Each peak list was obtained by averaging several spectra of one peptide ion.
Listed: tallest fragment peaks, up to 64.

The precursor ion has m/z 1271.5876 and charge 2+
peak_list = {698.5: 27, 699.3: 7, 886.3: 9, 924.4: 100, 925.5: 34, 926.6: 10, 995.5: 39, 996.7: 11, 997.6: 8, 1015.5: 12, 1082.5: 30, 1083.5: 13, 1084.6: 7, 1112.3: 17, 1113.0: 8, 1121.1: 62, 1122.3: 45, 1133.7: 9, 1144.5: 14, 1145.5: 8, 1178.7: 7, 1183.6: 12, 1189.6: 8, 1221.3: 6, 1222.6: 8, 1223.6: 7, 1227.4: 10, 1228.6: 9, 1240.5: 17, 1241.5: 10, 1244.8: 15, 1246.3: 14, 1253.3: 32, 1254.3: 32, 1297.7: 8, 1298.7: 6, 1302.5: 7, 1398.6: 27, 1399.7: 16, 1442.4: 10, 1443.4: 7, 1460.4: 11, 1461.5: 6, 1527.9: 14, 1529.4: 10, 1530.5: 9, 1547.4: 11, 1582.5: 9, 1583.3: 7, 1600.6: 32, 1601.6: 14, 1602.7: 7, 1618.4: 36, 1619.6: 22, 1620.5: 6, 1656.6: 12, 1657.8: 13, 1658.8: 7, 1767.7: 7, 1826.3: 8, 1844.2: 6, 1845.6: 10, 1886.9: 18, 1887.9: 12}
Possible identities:
* ADDPEGATEEETGGTSAPEPLEVIK | almost certain, 99%
PTMs: none | Elemental formula: C106H168N26O46 | Calculated monoisotopic mass: 2541.1606 Da | Bonds covered: 13 of 24 | Residues whose order the peaks leave open: A1-D2, P4-A7, T8-E9, P18-E19, P20-K25
Ions assigned:
y8+: 924.4
y22++: 1121.1
y9+: 995.5
b17+: 1618.4
y8+ isotope: 925.5
b17-H2O+: 1600.6
y10+: 1082.5
y14+: 1398.6
y6+: 698.5
b17+ isotope: 1619.6
y18+: 1886.9
y12+: 1240.5
y14+ isotope: 1399.7
y15+: 1527.9
b17-H2O+ isotope: 1601.6
b11+: 1144.5
y10+ isotope: 1083.5
y18+ isotope: 1887.9
b10+: 1015.5
y11+: 1183.6
y16+: 1656.6
b15+: 1460.4
b16+: 1547.4
b16-H2O+: 1529.4
b15-H2O+: 1442.4
b12-H2O+: 1227.4
y12+ isotope: 1241.5
b9+: 886.3
b12-H2O+ isotope: 1228.6
b16-H2O+ isotope: 1530.5
b11+ isotope: 1145.5
y12-H2O+: 1222.6
y13+: 1297.7
b13+: 1302.5
y17-H2O+: 1767.7
b15-H2O+ isotope: 1443.4
y23++: 1178.7
b15+ isotope: 1461.5
y13+ isotope: 1298.7

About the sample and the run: Organism(s): Rattus norvegicus. Dissociation method: CID. Fragment tolerance: 0.5 m/z.